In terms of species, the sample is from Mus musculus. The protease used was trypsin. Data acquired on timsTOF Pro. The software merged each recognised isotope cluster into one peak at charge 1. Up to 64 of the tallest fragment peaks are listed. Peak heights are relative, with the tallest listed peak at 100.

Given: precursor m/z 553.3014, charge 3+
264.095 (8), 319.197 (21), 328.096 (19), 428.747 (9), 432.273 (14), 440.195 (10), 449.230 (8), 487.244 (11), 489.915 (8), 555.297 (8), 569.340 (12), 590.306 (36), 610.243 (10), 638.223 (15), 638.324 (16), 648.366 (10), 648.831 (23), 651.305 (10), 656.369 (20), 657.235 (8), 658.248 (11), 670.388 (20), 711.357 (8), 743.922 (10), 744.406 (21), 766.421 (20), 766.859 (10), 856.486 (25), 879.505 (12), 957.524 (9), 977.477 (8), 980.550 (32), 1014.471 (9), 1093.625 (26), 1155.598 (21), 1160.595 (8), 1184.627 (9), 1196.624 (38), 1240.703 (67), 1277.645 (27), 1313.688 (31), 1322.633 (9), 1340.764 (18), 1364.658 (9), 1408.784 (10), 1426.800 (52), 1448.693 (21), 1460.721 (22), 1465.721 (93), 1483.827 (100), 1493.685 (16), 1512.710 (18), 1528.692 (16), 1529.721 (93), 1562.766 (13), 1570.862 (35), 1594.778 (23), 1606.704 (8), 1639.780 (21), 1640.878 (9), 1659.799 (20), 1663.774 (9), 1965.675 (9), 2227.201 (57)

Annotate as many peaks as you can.
y5 638.324 | y6 766.421 | y7 879.505 | y8 980.550 | y9 1093.625 | y10 1240.703 | y11++ 670.388 | y12 1426.800 | y13 1483.827 | y14 1570.862 | b12++ 656.369 | y12-H2O 1408.784

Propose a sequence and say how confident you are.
{"SSGSVFITLKKYDGR": "99%"}

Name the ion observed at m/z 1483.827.
That peak, m/z 1483.827, is y13: the last 13 residues (GSVFITLKKYDGR), charge 1+.

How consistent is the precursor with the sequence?
Taking 553.3018 as the calculated m/z, the error equals -0.7 ppm.